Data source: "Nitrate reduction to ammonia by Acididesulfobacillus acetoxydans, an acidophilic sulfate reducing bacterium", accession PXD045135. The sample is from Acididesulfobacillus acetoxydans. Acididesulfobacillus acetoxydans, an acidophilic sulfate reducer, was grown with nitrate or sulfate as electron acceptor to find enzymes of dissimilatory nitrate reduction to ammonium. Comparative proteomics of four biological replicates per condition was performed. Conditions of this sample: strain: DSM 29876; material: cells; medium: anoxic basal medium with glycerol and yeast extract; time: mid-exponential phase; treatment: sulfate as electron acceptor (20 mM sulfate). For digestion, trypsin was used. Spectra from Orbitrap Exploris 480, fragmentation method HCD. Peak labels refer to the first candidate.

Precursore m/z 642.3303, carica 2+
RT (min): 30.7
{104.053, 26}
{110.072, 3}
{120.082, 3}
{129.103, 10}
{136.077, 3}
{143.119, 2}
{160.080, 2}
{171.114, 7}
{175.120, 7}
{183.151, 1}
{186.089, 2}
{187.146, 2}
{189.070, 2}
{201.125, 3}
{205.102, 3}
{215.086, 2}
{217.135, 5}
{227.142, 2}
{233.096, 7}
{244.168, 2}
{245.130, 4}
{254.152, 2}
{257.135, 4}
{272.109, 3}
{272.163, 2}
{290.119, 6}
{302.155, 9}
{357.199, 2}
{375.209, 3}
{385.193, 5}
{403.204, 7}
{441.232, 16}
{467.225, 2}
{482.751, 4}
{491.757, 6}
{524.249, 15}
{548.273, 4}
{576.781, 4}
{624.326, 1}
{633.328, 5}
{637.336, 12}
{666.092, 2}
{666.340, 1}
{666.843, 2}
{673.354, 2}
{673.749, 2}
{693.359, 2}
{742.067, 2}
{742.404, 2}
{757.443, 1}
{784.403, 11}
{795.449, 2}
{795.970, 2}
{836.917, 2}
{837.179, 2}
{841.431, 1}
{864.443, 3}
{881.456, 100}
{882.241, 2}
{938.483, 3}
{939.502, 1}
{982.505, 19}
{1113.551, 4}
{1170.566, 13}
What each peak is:
175.120	y1
467.225	y3
524.249	y4
637.336	y5
784.403	y6
881.456	y7
441.232	y7^2+
982.505	y8
491.757	y8^2+
1113.551	y9
1170.566	y10
171.114	b2
302.155	b3
403.204	b4
482.751	y8-H2O^2+
548.273	y9-H2O^2+
576.781	y10-H2O^2+
385.193	b4-H2O
742.404	b7-H2O
143.119	a2
375.209	a4
633.328	parent-H2O^2+
189.070	int GM
205.102	int MT-CO
215.086	int MT-H2O
217.135	int PF-CO
233.096	int MT
245.130	int PF
272.109	int GMT-H2O
290.119	int GMT
104.053	M immonium
120.082	F immonium
136.077	Y immonium
Match: LGMTPFLGYER
How sure: confident, 99%
Molecular formula: C59H90N14O16S
Error: +6.3 ppm
Backbone bonds with an ion: 9 of 10
Source protein: Alanine--tRNA ligase (alaS, A0A8S0WYL7)
Neutral mass: 1282.646 Da